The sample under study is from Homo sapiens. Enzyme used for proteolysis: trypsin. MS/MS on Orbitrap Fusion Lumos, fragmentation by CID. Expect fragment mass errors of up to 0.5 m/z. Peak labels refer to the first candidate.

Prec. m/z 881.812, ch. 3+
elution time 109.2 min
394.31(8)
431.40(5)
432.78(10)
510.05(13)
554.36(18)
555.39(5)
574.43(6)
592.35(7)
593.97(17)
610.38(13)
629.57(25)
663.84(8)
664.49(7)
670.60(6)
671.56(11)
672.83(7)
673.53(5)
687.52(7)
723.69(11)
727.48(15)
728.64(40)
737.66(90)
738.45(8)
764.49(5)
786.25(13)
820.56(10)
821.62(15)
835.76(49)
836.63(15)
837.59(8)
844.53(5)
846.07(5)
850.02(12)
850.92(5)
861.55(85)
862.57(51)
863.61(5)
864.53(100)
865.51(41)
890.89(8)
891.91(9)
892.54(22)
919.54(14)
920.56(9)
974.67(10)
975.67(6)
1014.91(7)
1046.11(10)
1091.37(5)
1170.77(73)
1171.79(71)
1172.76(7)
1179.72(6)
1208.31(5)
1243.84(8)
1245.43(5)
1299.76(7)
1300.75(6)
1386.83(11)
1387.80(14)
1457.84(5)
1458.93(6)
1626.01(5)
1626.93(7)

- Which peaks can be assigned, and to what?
  431.40,y8 2+
432.78,b8 2+
510.05,b10 2+
554.36,y5
555.39,y5 iso1
593.97,b12 2+
629.57,b13 2+
672.83,b14 2+
727.48,b7
728.64,b15-H2O 2+
737.66,b15 2+
764.49,y7
786.25,b16 2+
835.76,b17 2+
844.53,y8-NH3
861.55,y8
862.57,y8 iso1
864.53,b8
865.51,b8 iso1
890.89,y18 2+
891.91,b18 2+
974.67,y9
975.67,y9 iso1
1170.77,y11
1299.76,y12
1300.75,y12 iso1
1386.83,y13
1457.84,y14
1626.01,y16

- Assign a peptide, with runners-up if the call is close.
  #1 [TMT6plex]-GPSAAGGHPGPAASEPVLPPLPGPQR, 99%

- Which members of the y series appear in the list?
  y5, y7, y8, y9, y11, y12, y13, y14, y16 and y18.